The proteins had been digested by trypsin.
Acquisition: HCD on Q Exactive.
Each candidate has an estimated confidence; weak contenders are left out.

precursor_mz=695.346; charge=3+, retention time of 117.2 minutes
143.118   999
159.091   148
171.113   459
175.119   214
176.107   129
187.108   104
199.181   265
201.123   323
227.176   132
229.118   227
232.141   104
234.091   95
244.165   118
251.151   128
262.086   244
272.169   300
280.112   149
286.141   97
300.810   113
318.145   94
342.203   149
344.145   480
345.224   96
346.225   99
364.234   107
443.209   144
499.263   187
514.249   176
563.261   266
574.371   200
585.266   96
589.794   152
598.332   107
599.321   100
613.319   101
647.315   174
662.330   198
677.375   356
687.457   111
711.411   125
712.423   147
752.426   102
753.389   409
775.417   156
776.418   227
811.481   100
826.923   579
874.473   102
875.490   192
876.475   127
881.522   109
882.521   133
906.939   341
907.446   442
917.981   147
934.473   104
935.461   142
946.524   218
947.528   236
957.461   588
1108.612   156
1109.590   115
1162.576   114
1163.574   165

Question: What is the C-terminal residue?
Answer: R, arginine.

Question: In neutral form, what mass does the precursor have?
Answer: Take the m/z, subtract 1.00728, multiply what remains by 3, and you get 2083.016 Da.

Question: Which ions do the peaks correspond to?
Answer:
a2	143.12
y16(2+)	957.46
y14(2+)	826.92
b2	171.11
y15(2+) 13C	907.45
y13(2+)	753.39
y6	677.38
y15(2+)	906.94
y1	175.12
y11(2+)	647.32
y10(2+)	589.79
a3	244.17
y2	232.14
y3	345.22

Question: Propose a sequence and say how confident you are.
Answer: GITC(+57.02)FLVDRDTEGFQIGR 99%

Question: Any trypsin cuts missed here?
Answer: After R9; 1 in total.